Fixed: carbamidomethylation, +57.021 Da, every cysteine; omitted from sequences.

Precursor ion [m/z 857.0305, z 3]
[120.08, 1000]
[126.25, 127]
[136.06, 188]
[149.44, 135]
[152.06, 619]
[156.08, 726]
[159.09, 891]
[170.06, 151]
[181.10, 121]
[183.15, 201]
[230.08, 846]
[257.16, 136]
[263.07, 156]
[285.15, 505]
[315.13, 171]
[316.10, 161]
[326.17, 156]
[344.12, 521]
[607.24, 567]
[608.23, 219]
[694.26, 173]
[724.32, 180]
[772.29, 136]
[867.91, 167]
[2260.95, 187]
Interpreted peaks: 120.08 imm F, 156.08 y1, 159.09 imm W, 230.08 b2, 263.07 int(DM[Oxidation]), 285.15 int(NLG), 316.10 y2, 326.17 int(PLD), 344.12 b3, 607.24 y5, 694.26 y6, 724.32 b8-NH3, 772.29 y13++
Putative peptide: DNNLGGAVVWPLDM[Oxidation]DDFSGSFCH
Probability: 90%
Mods: oxidation on M14
Neutral mass: 2568.070 Da

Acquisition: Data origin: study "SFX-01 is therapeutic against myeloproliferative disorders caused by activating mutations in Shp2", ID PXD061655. Organism: Mus musculus. The study tests whether the sulforaphane complex SFX-01 inhibits hyperactive Shp2 in a Ptpn11 D61G mouse model of Noonan syndrome. For phosphoproteomics, CD11b+ myeloid bone marrow cells from wild-type or Ptpn11 D61G heterozygous mice were treated with PBS or 10 µM SFX-01 for 2 h, and their phosphopeptides were profiled. Experimental condition: material: CD11b+ myeloid bone marrow cells; genotype: Ptpn11 D61G heterozygous; time: 2 h; medium: serum-free medium; extract: TiO2-enriched phosphopeptides. Proteins were digested with trypsin. Instrument = Q Exactive.